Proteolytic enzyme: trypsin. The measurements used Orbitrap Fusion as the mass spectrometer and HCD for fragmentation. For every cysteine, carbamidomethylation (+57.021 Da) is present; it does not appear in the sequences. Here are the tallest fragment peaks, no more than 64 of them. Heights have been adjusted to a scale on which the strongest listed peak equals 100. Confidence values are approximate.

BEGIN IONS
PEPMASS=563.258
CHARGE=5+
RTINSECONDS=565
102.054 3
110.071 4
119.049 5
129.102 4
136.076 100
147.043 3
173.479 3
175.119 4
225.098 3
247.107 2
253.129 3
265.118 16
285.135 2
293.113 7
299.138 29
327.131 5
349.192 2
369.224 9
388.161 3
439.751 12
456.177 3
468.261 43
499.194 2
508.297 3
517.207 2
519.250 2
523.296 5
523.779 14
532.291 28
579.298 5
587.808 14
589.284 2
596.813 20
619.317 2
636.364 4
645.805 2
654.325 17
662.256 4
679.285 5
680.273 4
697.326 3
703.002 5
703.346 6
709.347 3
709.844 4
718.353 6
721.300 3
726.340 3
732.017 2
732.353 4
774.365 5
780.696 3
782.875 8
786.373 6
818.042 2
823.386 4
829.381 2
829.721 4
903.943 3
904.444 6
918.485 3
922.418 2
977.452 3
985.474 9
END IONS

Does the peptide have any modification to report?
Yes, record a diglycine remnant of ubiquitin on K8.

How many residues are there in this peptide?
It has 21 residues.

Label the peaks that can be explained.
175.119 is y1, 369.224 is y3, 439.751 is y7 2+, 468.261 is y8 2+, 532.291 is y9 2+, 596.813 is y10 2+, 654.325 is y11 2+, 718.353 is y12 2+, 782.875 is y13 2+, 903.943 is y14 2+, 985.474 is y15 2+, 703.002 is y16 3+, 732.017 is y17 3+, 786.373 is y18 3+, 829.381 is y19 3+, 327.131 is b2, 456.177 is b3, 508.297 is y4-NH3, 636.364 is y5-NH3, 918.485 is y8-NH3, 523.779 is y9-NH3 2+, 587.808 is y10-H2O 2+, 645.805 is y11-NH3 2+, 709.347 is y12-H2O 2+, 709.844 is y12-NH3 2+, 774.365 is y13-NH3 2+, 299.138 is a2, 225.098 is internal SH, 265.118 is internal YE-CO, 293.113 is internal YE, 388.161 is internal YSH, 517.207 is internal EYSH, 102.054 is immonium E, 110.071 is immonium H, 136.076 is immonium Y, 732.353 is y17 3+ 13C, 829.721 is y19 3+ 13C, 904.444 is y14 2+ 13C

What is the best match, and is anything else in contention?
YYEYSHYK[+114.0429]EQDEQGPQQRPPR - 0.99

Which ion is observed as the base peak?
It is immonium Y at m/z 136.076: the immonium ion of tyrosine.

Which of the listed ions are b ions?
b2 and b3.